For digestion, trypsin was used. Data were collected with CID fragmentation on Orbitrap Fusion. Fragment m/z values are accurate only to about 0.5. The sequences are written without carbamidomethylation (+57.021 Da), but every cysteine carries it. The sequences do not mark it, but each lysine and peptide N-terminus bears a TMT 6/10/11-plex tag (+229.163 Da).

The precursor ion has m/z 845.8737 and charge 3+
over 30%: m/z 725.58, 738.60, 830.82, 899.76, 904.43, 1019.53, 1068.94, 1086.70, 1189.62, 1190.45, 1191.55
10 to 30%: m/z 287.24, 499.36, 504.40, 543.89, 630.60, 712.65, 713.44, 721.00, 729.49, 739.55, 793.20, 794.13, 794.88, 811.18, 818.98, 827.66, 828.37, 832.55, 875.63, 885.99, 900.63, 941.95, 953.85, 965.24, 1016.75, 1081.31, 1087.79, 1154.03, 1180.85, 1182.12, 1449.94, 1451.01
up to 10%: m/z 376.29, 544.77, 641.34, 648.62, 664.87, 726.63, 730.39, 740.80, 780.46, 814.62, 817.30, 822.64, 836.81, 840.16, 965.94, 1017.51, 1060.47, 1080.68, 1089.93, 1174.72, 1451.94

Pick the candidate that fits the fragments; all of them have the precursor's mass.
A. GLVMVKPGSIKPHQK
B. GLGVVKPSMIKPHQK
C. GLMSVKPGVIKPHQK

Final answer: A, GLVMVKPGSIKPHQK. Count the b and y ions that match: 22 for A, 12 for B and 11 for C.

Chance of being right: 99%
Peak identities:
b1+	287.24
y1+	376.29
b3+	499.36
y2+	504.40
b6++	543.89
y3+	641.34
y7++	648.62
b9++	664.87
b10++ or b14+++	721.00
y9++	725.58
b5+	729.49
b5+ isotope	730.39
y4+	738.60
y4+ isotope	739.55
prec-H2O+++	840.16
b11++	899.76
y10++	904.43
y11++	953.85
b13++	1016.75
y12++	1019.53
y13-NH3++	1060.47
y13++	1068.94
b14++	1080.68
b6+	1086.70
b6+ isotope	1087.79
y9+	1449.94